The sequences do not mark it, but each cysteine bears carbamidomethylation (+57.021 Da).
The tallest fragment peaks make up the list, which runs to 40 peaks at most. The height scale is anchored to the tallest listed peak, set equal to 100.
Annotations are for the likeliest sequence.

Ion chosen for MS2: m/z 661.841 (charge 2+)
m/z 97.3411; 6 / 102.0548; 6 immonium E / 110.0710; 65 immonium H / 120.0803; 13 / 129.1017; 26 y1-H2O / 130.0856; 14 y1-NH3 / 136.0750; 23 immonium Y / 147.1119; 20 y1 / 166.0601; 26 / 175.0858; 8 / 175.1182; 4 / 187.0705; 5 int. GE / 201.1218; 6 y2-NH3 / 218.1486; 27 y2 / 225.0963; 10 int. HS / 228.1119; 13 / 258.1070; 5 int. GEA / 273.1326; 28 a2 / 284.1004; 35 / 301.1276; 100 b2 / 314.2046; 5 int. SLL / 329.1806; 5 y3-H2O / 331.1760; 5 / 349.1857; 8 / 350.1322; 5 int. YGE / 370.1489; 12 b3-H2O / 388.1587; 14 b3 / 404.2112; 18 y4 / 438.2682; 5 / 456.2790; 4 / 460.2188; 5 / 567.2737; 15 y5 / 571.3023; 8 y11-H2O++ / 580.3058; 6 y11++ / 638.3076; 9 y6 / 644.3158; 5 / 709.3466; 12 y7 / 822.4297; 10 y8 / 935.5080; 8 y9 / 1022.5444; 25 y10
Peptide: YHSLLAAYGEAK
Assignment confidence: firm, 99%
Molecular formula: C61H91N15O18
Calculated mass: 1321.6667 Da
Share of listed intensity explained: 78%
Observed mass: 1321.667 Da
Residues whose order the peaks leave open: G9-E10

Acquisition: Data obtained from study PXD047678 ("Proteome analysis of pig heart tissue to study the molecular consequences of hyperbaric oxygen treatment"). The sample was obtained from Sus scrofa domesticus. The sample: material: heart tissue (left ventricle); treatment: control (normobaric ventilation); extract: Triton X-100 soluble supernatant. The digesting enzyme was trypsin. How were the spectra acquired? On Q Exactive, using HCD.